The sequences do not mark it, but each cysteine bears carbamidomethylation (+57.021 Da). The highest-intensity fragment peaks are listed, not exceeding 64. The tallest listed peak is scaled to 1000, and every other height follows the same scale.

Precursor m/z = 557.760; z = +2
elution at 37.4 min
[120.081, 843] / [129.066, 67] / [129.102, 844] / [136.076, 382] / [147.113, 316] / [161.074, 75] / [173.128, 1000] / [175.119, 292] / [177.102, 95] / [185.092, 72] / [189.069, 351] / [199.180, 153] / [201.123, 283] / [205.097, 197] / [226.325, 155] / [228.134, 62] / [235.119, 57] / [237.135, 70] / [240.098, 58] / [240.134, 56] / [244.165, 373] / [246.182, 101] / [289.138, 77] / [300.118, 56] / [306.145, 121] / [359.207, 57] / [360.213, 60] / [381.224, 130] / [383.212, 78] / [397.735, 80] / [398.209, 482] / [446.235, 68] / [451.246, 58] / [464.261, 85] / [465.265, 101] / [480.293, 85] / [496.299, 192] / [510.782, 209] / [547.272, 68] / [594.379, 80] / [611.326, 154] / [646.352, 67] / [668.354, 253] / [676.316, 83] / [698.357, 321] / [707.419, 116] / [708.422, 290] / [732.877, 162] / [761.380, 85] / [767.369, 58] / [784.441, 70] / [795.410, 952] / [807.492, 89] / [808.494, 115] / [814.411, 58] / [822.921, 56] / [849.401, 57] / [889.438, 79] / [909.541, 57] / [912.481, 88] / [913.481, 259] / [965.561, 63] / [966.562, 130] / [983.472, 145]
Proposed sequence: MGMPSDLAHR
Confidence: high
Mods: none
Matched intensity: 26%
Bond coverage: 8 of 9
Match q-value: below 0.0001
Protein: Pyrroline-5-carboxylate reductase 3 (Pycr3, Q5PQJ6)
Measured neutral mass: 1113.505 Da
Order not shown by the fragments: A8-H9
What each peak is: 795.410 (y7+), 398.209 (y7++), 189.069 (b2+), 698.357 (y6+), 175.119 (y1+), 496.299 (y4+), 611.326 (y5+), 983.472 (y9+), 383.212 (y3+), 161.074 (a2+), 300.118 (internal PSD)
Probably co-isolated: LLQDSLGGNAK [z=2] - 147.113 (y1+), 446.235 (y5+), 646.352 (y7+), 761.380 (y8+), 889.438 (y9+)

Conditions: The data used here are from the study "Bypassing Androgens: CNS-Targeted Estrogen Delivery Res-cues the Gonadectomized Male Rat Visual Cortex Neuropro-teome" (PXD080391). Organism of origin: Rattus norvegicus. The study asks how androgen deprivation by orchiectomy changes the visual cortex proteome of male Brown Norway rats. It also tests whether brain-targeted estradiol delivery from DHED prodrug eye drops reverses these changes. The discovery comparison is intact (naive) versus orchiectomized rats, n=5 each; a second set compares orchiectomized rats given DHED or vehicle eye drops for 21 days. Recorded for this sample: strain: Brown Norway; material: visual cortex; treatment: orchiectomy. Cleavage enzyme: trypsin. Recorded on Orbitrap Exploris 480.